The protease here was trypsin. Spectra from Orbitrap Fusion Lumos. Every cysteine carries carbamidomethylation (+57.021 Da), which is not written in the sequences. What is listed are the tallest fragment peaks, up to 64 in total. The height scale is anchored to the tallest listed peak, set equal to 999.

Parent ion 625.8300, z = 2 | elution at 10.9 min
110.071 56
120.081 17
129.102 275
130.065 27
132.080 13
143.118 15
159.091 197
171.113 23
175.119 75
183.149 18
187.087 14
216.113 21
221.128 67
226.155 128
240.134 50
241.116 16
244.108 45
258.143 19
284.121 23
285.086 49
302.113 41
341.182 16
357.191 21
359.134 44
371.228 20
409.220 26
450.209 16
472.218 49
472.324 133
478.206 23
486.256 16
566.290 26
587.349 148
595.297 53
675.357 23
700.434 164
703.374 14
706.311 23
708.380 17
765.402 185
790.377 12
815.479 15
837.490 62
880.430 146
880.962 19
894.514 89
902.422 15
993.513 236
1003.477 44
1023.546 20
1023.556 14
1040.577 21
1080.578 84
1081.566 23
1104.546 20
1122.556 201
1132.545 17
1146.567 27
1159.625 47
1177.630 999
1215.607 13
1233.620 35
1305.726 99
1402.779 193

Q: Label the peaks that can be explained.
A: 175.119 is y1 +R; 409.220 is y3 +SF; 595.297 is y4 +W; 708.380 is y5 +L; 765.402 is y6 +G; 880.430 is y7 +D; 993.513 is y8 +L; 1122.556 is y9 +E; 258.143 is b2 +KE; 371.228 is b3 +L; 486.256 is b4 +D; 1104.546 is y9-H2O; 240.134 is b2-H2O; 241.116 is b2-NH3; 357.191 is internal-GLW; 472.218 is internal-DGLW; 120.081 is immonium F; 159.091 is immonium W

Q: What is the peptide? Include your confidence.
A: {"KELDGLWSFR": "almost certain, 99%"}

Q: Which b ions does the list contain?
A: b2, b3 and b4.